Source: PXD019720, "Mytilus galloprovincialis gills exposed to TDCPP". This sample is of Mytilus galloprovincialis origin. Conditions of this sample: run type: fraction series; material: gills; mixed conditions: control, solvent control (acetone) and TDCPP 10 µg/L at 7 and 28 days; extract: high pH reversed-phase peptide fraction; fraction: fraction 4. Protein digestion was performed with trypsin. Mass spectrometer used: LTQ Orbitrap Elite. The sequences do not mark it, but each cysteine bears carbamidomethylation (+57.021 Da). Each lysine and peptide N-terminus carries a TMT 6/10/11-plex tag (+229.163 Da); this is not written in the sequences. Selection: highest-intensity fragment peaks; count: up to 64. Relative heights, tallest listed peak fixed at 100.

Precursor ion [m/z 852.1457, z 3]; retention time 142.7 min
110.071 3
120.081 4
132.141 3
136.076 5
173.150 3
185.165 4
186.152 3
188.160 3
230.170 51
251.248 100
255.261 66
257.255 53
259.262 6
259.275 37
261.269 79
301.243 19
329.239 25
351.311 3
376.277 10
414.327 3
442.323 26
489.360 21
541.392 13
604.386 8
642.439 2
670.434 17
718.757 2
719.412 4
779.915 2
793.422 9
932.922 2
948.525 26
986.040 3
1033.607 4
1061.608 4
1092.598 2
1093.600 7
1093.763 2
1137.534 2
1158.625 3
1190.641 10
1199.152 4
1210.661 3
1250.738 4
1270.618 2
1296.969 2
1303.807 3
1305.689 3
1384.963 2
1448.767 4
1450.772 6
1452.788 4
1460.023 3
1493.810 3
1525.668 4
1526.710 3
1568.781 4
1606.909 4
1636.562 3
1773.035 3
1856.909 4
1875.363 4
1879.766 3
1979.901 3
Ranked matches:
#1 VLVEYDLENSSKDDLK (confidence 99%)
Modified residues: only the fixed ones; Elemental formula: C105[13C]12H191N22[15N]3O37; Theoretical neutral mass: 2553.4146 Da; Error: +0.2 ppm; Bond coverage: 12 of 15; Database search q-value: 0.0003; From protein: Cilia- and flagella-associated protein 251 (MGAL_10B054401, A0A8B6G5Z8); Position in protein: 726-741; Organism: Mytilus galloprovincialis; Residues the ladder does not order: Y5-D6, S10-K12
Fragment matches: 376.277 [y1], 489.360 [y2], 604.386 [y3], 719.412 [y4], 1250.738 [y7], 1493.810 [y9], 1606.909 [y10], 329.239 [b1], 442.323 [b2], 541.392 [b3], 670.434 [b4], 948.525 [b6], 1061.608 [b7], 1190.641 [b8], 301.243 [a1], 414.327 [a2], 642.439 [a4], 1033.607 [a7], 136.076 [immonium Y], 230.170 [tag ion]